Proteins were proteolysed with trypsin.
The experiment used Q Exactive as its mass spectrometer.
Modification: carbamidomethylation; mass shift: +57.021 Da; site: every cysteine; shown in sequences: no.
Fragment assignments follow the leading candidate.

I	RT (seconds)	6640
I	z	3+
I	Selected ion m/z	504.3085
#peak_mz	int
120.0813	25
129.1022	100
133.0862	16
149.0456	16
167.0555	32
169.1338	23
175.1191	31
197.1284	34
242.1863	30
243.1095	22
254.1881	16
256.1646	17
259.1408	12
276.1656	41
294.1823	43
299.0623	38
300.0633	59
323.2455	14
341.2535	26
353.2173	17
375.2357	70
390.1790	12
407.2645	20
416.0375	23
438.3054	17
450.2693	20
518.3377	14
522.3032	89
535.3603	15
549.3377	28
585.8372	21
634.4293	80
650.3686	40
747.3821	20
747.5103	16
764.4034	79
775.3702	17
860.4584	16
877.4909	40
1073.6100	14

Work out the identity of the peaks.
175.1191 [y1 +R], 276.1656 [y2 +T], 375.2357 [y3 +V], 522.3032 [y4 +F], 650.3686 [y5 +Q], 764.4034 [y6 +N], 877.4909 [y7 +I], 1073.6100 [y9 +PV], 585.8372 [y10^2 +P], 242.1863 [b2 +LK], 341.2535 [b3 +V], 438.3054 [b4 +P], 535.3603 [b5 +P], 634.4293 [b6 +V], 747.5103 [b7 +I], 259.1408 [y2-NH3], 747.3821 [y6-NH3], 860.4584 [y7-NH3], 323.2455 [b3-H2O], 518.3377 [b5-NH3], 169.1338 [int VP-CO], 197.1284 [int VP], 243.1095 [int NQ], 294.1823 [int VPP], 390.1790 [int NQF], 407.2645 [int PPVI], 120.0813 [imm(F)]

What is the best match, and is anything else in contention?
LKVPPVINQFVTR
Reliability: firm, 99%
Lower-ranked matches: -

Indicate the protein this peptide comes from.
60S ribosomal protein L7a (CHLRE_12g529651v5, A0A2K3D4Q4), residues 3 to 15.

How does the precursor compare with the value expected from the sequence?
Using the theoretical m/z of 504.3083, one obtains an error of +0.4 ppm.